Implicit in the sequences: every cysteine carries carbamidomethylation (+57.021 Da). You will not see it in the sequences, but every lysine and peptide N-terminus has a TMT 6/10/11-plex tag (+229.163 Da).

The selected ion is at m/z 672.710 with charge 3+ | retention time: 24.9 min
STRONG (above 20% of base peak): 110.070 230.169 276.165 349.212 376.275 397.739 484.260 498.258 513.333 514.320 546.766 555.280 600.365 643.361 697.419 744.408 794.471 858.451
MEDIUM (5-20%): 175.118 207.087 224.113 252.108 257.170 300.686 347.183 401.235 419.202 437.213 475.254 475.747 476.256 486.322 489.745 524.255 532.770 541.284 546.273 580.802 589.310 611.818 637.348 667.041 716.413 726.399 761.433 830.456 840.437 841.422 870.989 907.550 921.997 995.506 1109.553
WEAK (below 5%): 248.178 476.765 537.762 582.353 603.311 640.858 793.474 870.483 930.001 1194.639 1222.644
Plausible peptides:
* GNIETNHNLPPSHK | 90%
PTMs: only the fixed ones
Elemental formula: C82[13C]8H144N24[15N]2O26
Explained intensity: 81%
Bonds covered: 12 of 13
Identified fragments:
mz,ion
794.47,y5
858.45,b6
697.42,y4
555.28,b8^2
397.74,y5^2
110.07,Imm-H
376.28,y1
230.17,intact tag
498.26,b7^2
643.36,b4
600.37,y3
513.33,y2
349.21,y4^2
744.41,b5
546.77,b8-NH3^2
514.32,b3
252.11,internal NH
830.46,a6
257.17,y2^2
1109.55,b8
300.69,y3^2
401.24,b2
840.44,b6-H2O
486.32,a3
995.51,b7
546.27,b8-H2O^2
489.75,b7-NH3^2
907.55,y6
611.82,b9^2
419.20,internal PPSH
726.40,b5-H2O
224.11,internal NH-CO
841.42,b6-NH3
716.41,a5
582.35,y3-H2O
603.31,b9-NH3^2
1194.64,a9
1222.64,b9

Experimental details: Species in the dataset: Homo sapiens and Mus musculus. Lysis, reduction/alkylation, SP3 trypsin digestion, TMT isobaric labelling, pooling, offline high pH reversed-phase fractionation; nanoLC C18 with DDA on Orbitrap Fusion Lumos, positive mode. The sample: method: TMT isobaric labelling, high pH reversed-phase fractionation, nanoLC-MS/MS DDA; fraction: fraction 10. Proteolysis: trypsin. The peptide ions were fragmented by HCD.